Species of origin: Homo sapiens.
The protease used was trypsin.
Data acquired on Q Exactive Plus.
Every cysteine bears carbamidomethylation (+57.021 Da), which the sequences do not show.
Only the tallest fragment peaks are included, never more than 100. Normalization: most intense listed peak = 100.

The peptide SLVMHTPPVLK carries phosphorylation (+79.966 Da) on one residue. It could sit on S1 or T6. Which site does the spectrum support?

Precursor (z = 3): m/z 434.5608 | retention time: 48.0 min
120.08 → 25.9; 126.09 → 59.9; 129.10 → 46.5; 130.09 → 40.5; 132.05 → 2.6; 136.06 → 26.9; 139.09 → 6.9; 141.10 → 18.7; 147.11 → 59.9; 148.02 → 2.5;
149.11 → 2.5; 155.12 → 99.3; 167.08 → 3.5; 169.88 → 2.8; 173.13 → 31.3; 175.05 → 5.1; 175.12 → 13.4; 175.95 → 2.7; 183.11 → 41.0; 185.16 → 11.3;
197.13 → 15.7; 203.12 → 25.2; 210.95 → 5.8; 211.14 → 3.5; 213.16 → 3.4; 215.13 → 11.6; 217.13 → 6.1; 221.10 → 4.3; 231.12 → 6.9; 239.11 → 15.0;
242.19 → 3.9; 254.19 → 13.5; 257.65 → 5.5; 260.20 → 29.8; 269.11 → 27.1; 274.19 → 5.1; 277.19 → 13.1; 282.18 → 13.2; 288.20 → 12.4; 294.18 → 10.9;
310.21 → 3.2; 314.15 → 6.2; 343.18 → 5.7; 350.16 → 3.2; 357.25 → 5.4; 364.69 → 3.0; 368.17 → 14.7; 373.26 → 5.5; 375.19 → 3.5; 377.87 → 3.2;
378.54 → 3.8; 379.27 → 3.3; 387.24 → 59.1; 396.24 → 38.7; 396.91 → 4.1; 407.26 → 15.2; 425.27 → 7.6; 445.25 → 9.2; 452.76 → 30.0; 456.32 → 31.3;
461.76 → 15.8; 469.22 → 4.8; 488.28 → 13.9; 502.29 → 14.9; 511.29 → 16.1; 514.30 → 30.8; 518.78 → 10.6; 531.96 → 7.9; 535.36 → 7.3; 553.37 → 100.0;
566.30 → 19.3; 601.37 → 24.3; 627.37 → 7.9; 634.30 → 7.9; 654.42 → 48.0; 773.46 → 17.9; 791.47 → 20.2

Result: site S1, S[Phospho]LVMHTPPVLK. For y7^2 at 396.24, y6 at 654.42 and y7 at 791.47, S1 gives a match and placement on T6 gives none.

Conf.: confident
Ions assigned:
m/z 553.37: y5
m/z 147.11: y1
m/z 387.24: y7-H2O^2
m/z 654.42: y6
m/z 129.10: y1-H2O
m/z 183.11: b2-H3PO4
m/z 130.09: y1-NH3
m/z 396.24: y7^2
m/z 456.32: y4
m/z 452.76: y8-H2O^2
m/z 260.20: y2
m/z 269.11: int MH
m/z 203.12: int VM-CO
m/z 791.47: y7
m/z 773.46: y7-H2O
m/z 511.29: y9^2
m/z 461.76: y8^2
m/z 197.13: int PV
m/z 407.26: int PPVL
m/z 239.11: int HT
m/z 502.29: y9-H2O^2
m/z 368.17: int VMH
m/z 282.18: b3-H3PO4
m/z 277.19: y5^2
m/z 185.16: int LV-CO
m/z 294.18: int PPV
m/z 231.12: int VM
m/z 469.22: int VMHT
m/z 221.10: int HT-H2O
m/z 242.19: y2-H2O
m/z 213.16: int LV
m/z 310.21: int PVL